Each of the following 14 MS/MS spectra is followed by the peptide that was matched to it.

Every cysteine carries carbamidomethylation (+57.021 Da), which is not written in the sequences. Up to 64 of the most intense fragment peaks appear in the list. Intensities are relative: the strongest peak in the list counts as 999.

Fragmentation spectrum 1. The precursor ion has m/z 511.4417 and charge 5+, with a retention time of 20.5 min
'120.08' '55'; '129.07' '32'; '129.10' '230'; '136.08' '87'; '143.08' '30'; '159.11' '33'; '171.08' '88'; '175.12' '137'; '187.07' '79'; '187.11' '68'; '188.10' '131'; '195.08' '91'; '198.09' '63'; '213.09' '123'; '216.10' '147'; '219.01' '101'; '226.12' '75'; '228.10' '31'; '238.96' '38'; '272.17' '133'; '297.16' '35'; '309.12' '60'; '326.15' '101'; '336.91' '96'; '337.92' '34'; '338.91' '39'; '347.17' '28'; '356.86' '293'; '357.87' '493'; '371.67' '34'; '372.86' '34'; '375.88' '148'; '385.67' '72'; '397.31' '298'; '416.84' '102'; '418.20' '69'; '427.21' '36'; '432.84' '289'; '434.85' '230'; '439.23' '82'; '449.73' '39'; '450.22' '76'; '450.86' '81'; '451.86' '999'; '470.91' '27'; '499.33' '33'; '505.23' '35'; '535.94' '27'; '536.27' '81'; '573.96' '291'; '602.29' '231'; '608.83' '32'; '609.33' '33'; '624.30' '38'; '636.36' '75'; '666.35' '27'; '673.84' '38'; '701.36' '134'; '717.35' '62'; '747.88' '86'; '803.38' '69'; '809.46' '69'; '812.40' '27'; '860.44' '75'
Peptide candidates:
* GKGEEM[+15.9949]GEPQYDKEVSHNHLPR 0.90
Order not fixed by the main ion series: G1-E8, P9-Q10, K13-V15, S16-H17, N18-L20
Marked peaks: [(573.96, "y14(3+)"), (175.12, "y1"), (272.17, "y2"), (136.08, "imm Y"), (747.88, "y12(2+)"), (536.27, "y9-NH3(2+)"), (636.36, "y5"), (860.44, "y7"), (226.12, "b3-NH3"), (609.33, "y10(2+) iso1"), (608.83, "y10(2+)"), (666.35, "y11(2+)")]

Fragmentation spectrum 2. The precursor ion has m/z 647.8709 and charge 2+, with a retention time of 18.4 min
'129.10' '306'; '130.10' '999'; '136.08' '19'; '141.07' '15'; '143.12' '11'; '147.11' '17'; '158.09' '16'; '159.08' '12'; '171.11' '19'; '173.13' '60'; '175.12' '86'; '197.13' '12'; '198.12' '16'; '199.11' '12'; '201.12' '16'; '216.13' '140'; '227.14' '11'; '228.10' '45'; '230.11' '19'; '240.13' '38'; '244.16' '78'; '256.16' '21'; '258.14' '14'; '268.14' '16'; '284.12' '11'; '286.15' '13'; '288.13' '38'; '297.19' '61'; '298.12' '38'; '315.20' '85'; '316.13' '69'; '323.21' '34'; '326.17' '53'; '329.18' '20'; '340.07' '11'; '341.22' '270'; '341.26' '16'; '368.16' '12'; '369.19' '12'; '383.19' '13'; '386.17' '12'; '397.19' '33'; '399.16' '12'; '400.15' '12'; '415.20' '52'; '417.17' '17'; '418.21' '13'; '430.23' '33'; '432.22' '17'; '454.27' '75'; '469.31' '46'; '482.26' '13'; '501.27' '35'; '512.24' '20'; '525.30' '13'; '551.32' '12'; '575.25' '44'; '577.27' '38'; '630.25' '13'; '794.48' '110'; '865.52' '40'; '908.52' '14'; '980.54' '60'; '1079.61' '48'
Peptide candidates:
* SKVDAPVEKPPK 0.99
Order not fixed by the main ion series: S1-K2, P6-E8
Marked peaks: [(129.10, "y1-H2O"), (341.22, "y3"), (216.13, "b2"), (794.48, "y7"), (315.20, "b3"), (244.16, "y2"), (454.27, "internal PVEK"), (297.19, "b3-H2O"), (980.54, "y9"), (326.17, "internal PVE"), (1079.61, "y10"), (469.31, "y4"), (865.52, "y8"), (501.27, "b5"), (323.21, "y3-H2O"), (430.23, "b4"), (147.11, "y1"), (198.12, "b2-H2O"), (482.26, "y9-NH3(2+)"), (383.19, "internal VDAP"), (199.11, "b2-NH3"), (551.32, "internal PVEKP"), (284.12, "internal DAP"), (227.14, "y2-NH3")]

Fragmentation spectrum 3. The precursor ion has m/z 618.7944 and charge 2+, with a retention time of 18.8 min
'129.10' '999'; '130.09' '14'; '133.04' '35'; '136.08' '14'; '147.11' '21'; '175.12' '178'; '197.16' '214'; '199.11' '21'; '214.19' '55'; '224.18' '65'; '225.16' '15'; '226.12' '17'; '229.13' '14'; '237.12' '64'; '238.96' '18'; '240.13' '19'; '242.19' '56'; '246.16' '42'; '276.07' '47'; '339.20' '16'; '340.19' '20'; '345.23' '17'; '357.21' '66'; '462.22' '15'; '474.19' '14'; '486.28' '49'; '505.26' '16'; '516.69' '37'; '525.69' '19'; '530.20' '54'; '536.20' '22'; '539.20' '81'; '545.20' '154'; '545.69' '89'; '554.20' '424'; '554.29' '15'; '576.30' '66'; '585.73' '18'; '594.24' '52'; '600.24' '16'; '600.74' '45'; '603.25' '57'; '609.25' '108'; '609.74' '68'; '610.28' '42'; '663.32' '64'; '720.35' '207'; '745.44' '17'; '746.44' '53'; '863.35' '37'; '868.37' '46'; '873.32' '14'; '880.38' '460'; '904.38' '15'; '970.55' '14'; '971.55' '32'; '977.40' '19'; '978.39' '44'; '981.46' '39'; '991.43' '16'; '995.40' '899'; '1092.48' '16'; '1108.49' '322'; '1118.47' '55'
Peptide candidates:
* KIDCGSACVAR 0.99
Order not fixed by the main ion series: S6-A7
Marked peaks: [(995.40, "y9"), (880.38, "y8"), (1108.49, "y10"), (720.35, "y7"), (175.12, "y1"), (357.21, "b3"), (224.18, "b2-H2O"), (663.32, "y6"), (242.19, "b2"), (214.19, "a2"), (276.07, "internal DC"), (246.16, "y2"), (610.28, "precursor-NH3(2+)"), (863.35, "y8-NH3"), (133.04, "imm C(cam)"), (340.19, "b3-NH3"), (977.40, "y9-H2O"), (345.23, "y3"), (991.43, "b9"), (339.20, "b3-H2O"), (505.26, "y4"), (225.16, "b2-NH3"), (229.13, "y2-NH3")]

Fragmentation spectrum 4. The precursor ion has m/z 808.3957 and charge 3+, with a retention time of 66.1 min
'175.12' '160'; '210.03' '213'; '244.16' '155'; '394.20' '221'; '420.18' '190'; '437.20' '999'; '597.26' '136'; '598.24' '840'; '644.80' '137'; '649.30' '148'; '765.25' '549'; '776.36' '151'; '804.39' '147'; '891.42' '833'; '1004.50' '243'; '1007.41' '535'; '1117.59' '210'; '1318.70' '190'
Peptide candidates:
* RYEAEDQDVSLLLSEQDREK 0.90
Order not fixed by the main ion series: R1-E5, D6-D8, V9-S10, E15-K20
Marked peaks: [(891.42, "y7"), (1007.41, "b8"), (1004.50, "y8"), (1117.59, "y9"), (649.30, "b5"), (804.39, "y6"), (644.80, "b11-H2O(2+)"), (597.26, "b10(2+)")]

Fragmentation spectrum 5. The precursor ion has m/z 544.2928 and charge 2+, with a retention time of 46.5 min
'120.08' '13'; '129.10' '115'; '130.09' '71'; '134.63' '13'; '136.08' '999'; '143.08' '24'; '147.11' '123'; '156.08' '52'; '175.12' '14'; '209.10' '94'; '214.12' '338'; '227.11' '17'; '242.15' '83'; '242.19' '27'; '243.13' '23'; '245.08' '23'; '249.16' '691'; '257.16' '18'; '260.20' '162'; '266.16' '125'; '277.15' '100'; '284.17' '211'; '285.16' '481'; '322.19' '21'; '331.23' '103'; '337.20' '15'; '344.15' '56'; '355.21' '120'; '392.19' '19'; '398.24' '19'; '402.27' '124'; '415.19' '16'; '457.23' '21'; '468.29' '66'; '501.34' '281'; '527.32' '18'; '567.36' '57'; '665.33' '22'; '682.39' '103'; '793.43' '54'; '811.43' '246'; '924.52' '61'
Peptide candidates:
* YLEDVIAHK 0.99
Order not fixed by the main ion series: none
Marked peaks: [(136.08, "imm Y"), (249.16, "a2"), (811.43, "y7"), (284.17, "y2"), (266.16, "y2-H2O"), (147.11, "y1"), (355.21, "y3"), (129.10, "y1-H2O"), (682.39, "y6"), (277.15, "b2"), (209.10, "internal AH"), (130.09, "y1-NH3"), (468.29, "y4"), (924.52, "y8"), (567.36, "y5"), (344.15, "internal EDV"), (793.43, "y7-H2O"), (245.08, "internal ED"), (243.13, "internal LE"), (322.19, "internal IAH"), (457.23, "internal LEDV"), (337.20, "y3-H2O")]

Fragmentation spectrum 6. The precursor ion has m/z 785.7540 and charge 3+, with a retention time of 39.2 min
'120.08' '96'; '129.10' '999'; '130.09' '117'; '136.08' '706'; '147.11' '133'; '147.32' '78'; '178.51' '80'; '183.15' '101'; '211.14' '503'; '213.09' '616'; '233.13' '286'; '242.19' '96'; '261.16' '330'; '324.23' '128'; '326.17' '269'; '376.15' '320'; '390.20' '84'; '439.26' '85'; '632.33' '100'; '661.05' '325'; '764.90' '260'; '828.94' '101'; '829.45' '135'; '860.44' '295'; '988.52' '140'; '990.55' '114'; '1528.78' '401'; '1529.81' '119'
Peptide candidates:
* YPDPLIKPNDTIKLDLEENK 0.90
Order not fixed by the main ion series: Y1-D3, P4-I6, P8-I12, L14-D15, L16-E17
Marked peaks: [(129.10, "y1-H2O"), (136.08, "imm Y"), (213.09, "internal PD"), (211.14, "internal PL"), (1528.78, "y13"), (261.16, "y2"), (376.15, "b3"), (860.44, "y7"), (233.13, "a2"), (326.17, "internal DPL"), (764.90, "y13(2+)"), (988.52, "y8"), (829.45, "y14(2+) iso1"), (147.11, "y1"), (324.23, "internal PLI"), (130.09, "y1-NH3"), (990.55, "y17(2+)"), (828.94, "y14(2+)"), (183.15, "internal PL-CO"), (632.33, "y5"), (242.19, "internal IK"), (439.26, "internal DPLI"), (390.20, "y3")]

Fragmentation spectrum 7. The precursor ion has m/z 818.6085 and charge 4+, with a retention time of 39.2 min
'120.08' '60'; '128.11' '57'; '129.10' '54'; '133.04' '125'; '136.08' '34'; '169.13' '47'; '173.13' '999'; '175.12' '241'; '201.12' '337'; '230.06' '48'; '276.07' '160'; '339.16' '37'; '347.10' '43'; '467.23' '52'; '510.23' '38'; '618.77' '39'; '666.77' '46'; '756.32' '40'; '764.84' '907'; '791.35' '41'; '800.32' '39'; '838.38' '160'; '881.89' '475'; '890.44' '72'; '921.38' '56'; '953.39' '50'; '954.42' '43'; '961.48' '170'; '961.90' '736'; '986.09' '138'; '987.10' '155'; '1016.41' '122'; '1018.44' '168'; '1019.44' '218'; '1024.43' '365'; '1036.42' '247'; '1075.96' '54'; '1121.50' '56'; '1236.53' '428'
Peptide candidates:
* TVDGDRFVACDICSFPVCRPCYEYER 0.99
Order not fixed by the main ion series: T1-V2, G4-V8, P16-V17, C18-R19, P20-E23, Y24-E25
Marked peaks: [(173.13, "a2"), (764.84, "y11(2+)"), (961.90, "y14(2+)"), (881.89, "y13(2+)"), (1236.53, "b11"), (1024.43, "y24(3+)"), (201.12, "b2"), (175.12, "y1"), (961.48, "b9"), (1018.44, "y15(2+)"), (838.38, "y12(2+)"), (276.07, "internal CD"), (986.09, "y23(3+)"), (133.04, "imm C(cam)"), (1016.41, "y7"), (890.44, "b8"), (120.08, "imm F"), (1121.50, "b10"), (1075.96, "y16(2+)"), (467.23, "y3"), (953.39, "y14-NH3(2+)"), (666.77, "y9(2+)"), (347.10, "internal ACD"), (756.32, "y11-NH3(2+)"), (618.77, "b11(2+)"), (510.23, "y11(3+)"), (136.08, "imm Y")]

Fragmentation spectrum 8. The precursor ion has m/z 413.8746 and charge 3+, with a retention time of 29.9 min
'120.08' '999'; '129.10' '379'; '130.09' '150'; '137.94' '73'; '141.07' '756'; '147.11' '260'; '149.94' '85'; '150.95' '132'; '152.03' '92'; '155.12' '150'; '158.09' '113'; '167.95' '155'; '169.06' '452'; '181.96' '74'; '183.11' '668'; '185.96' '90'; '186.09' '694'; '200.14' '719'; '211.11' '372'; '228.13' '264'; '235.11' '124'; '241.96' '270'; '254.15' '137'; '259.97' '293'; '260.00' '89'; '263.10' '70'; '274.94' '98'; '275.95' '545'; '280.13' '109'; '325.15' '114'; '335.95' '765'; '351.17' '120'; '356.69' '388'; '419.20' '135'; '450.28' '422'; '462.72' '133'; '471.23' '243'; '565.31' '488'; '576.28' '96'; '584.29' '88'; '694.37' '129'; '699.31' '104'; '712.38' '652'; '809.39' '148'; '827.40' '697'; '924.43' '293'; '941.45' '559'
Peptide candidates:
* ANLNDFDRFK 0.99
Order not fixed by the main ion series: A1-N2, R8-F9
Marked peaks: [(120.08, "imm F"), (200.14, "internal NL-CO"), (827.40, "y6"), (186.09, "b2"), (712.38, "y5"), (941.45, "y7"), (565.31, "y4"), (169.06, "b2-NH3"), (450.28, "y3"), (356.69, "y5(2+)"), (129.10, "y1-H2O"), (228.13, "internal NL"), (147.11, "y1"), (471.23, "y7(2+)"), (130.09, "y1-NH3"), (809.39, "y6-H2O"), (419.20, "internal FDR"), (462.72, "y7-NH3(2+)"), (694.37, "y5-H2O"), (235.11, "internal DF-CO"), (158.09, "a2"), (263.10, "internal DF")]

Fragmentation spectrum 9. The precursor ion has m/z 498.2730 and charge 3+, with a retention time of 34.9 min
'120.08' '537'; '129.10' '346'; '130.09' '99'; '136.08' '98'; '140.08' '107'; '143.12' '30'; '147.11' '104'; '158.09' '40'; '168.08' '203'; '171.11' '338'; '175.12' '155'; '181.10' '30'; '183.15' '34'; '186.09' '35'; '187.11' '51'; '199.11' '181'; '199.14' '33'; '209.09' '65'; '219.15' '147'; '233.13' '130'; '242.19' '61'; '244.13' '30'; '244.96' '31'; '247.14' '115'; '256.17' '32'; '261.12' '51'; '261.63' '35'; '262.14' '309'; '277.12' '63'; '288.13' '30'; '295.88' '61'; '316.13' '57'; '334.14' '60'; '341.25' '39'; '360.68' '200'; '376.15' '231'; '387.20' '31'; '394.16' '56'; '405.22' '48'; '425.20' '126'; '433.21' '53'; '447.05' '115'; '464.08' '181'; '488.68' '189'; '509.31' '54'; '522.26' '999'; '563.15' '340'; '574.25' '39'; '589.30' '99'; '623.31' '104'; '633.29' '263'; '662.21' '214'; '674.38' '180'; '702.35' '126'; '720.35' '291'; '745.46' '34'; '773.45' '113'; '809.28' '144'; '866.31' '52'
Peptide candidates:
* LKVFEGVPTPYDK 0.99
Order not fixed by the main ion series: L1-K2, F4-G6
Marked peaks: [(522.26, "y4"), (120.08, "imm F"), (129.10, "y1-H2O"), (171.11, "internal PT-CO"), (262.14, "y2"), (720.35, "y6"), (376.15, "internal PYD"), (360.68, "y6(2+)"), (199.11, "internal PT"), (674.38, "b6"), (219.15, "internal VF-CO"), (233.13, "internal PY-CO"), (425.20, "y3"), (702.35, "y6-H2O"), (247.14, "internal VF"), (773.45, "b7"), (147.11, "y1"), (623.31, "y5"), (130.09, "y1-NH3"), (136.08, "imm Y"), (277.12, "internal FE"), (242.19, "b2"), (334.14, "internal FEG"), (316.13, "internal FEG-H2O"), (433.21, "internal VFEG"), (261.12, "internal PY"), (574.25, "internal PTPYD"), (341.25, "b3"), (261.63, "y4(2+)"), (745.46, "a7"), (181.10, "internal PT-H2O"), (244.13, "y2-H2O")]

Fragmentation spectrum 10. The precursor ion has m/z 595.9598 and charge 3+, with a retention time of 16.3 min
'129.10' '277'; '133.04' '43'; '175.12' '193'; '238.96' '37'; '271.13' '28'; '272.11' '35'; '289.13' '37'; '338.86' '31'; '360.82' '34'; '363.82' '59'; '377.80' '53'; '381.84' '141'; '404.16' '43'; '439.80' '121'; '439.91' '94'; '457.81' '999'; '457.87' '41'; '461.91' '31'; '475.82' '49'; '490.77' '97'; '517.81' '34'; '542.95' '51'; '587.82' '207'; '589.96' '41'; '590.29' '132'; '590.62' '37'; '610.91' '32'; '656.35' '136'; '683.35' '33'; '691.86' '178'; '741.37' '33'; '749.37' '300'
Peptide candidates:
* CKDAHGHHAQEALRR 0.90
Order not fixed by the main ion series: C1-K2, G6-H7, H8-R14
Marked peaks: [(749.37, "y13(2+)"), (587.82, "y10(2+)"), (175.12, "y1"), (691.86, "y12(2+)"), (656.35, "y11(2+)"), (590.29, "precursor-NH3(3+)"), (490.77, "y8(2+)"), (133.04, "a1"), (404.16, "b3"), (589.96, "precursor-H2O(3+)"), (289.13, "b2"), (272.11, "b2-NH3"), (683.35, "y12-NH3(2+)"), (271.13, "b2-H2O")]

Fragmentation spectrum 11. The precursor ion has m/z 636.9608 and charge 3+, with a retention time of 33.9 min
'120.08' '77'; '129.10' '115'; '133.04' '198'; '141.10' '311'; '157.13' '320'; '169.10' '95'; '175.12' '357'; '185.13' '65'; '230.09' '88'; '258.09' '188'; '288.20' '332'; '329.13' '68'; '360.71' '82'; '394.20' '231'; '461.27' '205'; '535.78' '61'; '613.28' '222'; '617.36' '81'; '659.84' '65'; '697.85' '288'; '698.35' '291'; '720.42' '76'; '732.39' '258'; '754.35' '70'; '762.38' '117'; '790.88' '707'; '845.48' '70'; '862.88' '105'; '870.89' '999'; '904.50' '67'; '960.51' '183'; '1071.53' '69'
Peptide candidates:
* APCGEGTNTWDRFELR 0.90
Order not fixed by the main ion series: G6-D11, R12-E14
Marked peaks: [(870.89, "y14(2+)"), (790.88, "y13(2+)"), (175.12, "y1"), (288.20, "y2"), (141.10, "a2"), (698.35, "y11(2+) iso1"), (697.85, "y11(2+)"), (613.28, "y15(3+)"), (133.04, "imm C(cam)"), (258.09, "internal PC"), (762.38, "y12(2+)"), (169.10, "b2"), (230.09, "internal PC-CO"), (360.71, "y5(2+)"), (120.08, "imm F"), (720.42, "y5"), (329.13, "b3")]

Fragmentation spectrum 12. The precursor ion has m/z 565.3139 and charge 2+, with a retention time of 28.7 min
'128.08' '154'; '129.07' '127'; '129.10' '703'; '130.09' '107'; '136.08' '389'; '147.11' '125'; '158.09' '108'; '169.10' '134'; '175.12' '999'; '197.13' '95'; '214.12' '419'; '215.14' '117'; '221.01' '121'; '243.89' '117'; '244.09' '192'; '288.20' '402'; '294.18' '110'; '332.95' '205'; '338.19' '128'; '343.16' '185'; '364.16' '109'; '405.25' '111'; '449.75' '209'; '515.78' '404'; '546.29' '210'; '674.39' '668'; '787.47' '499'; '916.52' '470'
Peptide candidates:
* VNELKEEIR 0.99
Order not fixed by the main ion series: none
Marked peaks: [(175.12, "y1"), (674.39, "y5"), (787.47, "y6"), (916.52, "y7"), (214.12, "b2"), (515.78, "y8(2+)"), (288.20, "y2"), (546.29, "y4"), (449.75, "y7-H2O(2+)"), (244.09, "internal NE"), (343.16, "b3"), (158.09, "y1-NH3")]

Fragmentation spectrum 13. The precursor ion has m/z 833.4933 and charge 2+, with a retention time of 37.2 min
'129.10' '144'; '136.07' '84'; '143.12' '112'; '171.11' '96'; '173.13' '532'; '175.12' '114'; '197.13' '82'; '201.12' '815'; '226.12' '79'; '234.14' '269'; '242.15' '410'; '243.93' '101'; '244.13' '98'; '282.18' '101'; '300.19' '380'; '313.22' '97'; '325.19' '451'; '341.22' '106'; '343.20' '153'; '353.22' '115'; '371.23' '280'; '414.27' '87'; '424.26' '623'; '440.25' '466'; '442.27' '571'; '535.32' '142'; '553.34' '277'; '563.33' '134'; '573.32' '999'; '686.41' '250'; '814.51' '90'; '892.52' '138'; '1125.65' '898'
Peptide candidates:
* TVVAAVPVDKLPLESK 0.99
Order not fixed by the main ion series: T1-V2, P7-D9, P12-E14, S15-K16
Marked peaks: [(573.32, "y5"), (1125.65, "y10"), (201.12, "b2"), (424.26, "b5-H2O"), (442.27, "b5"), (173.13, "a2"), (440.25, "internal PVDK"), (242.15, "internal VAA"), (300.19, "b3"), (371.23, "b4"), (553.34, "internal PVDKL"), (234.14, "y2"), (686.41, "y6"), (343.20, "internal VDK"), (129.10, "y1-H2O"), (563.33, "y10(2+)"), (353.22, "b4-H2O"), (143.12, "internal VA-CO"), (341.22, "internal VVAA"), (282.18, "b3-H2O"), (244.13, "internal DK"), (171.11, "internal VA"), (814.51, "y7"), (414.27, "a5"), (197.13, "internal VP")]

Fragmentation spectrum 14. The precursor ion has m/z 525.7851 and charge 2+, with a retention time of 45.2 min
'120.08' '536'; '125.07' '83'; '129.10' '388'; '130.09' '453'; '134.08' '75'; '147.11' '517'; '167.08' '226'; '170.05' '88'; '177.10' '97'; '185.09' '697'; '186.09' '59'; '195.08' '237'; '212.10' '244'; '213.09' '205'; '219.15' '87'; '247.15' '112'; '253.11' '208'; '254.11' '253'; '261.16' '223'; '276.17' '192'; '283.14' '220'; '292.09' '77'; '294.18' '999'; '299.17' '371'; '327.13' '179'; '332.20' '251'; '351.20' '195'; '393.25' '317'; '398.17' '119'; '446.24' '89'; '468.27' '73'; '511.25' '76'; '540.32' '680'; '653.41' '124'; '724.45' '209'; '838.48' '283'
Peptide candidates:
* DPNAIFVFK 0.99
Order not fixed by the main ion series: none
Marked peaks: [(294.18, "y2"), (185.09, "a2"), (540.32, "y4"), (120.08, "imm F"), (147.11, "y1"), (130.09, "y1-NH3"), (129.10, "y1-H2O"), (299.17, "internal NAI"), (393.25, "y3"), (838.48, "y7"), (332.20, "internal AIF"), (212.10, "internal PN"), (195.08, "b2-H2O"), (261.16, "internal IF"), (283.14, "internal PNA"), (724.45, "y6"), (213.09, "b2"), (276.17, "y2-H2O"), (327.13, "b3"), (653.41, "y5"), (398.17, "b4"), (247.15, "internal FV"), (446.24, "internal NAIF"), (219.15, "internal FV-CO"), (511.25, "b5"), (468.27, "y8(2+)"), (186.09, "internal NA")]

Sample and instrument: The material is from Arabidopsis thaliana. The study looks for proteins that interact with the cellulose synthase complex in Arabidopsis. It uses GFP-Trap co-immunoprecipitation from seedlings expressing YFP-CESA6 as bait, with a plasma membrane marker, LTi6b-GFP, as the control, followed by LC-MS/MS. Recorded for this sample: material: seedlings; genotype: expressing LTi6b-GFP; treatment: control bait LTi6b-GFP; time: 10 days old; extract: GFP-Trap immunoprecipitation, on-bead trypsin digest. Protease: trypsin. Instrument = Q Exactive; fragmentation = HCD.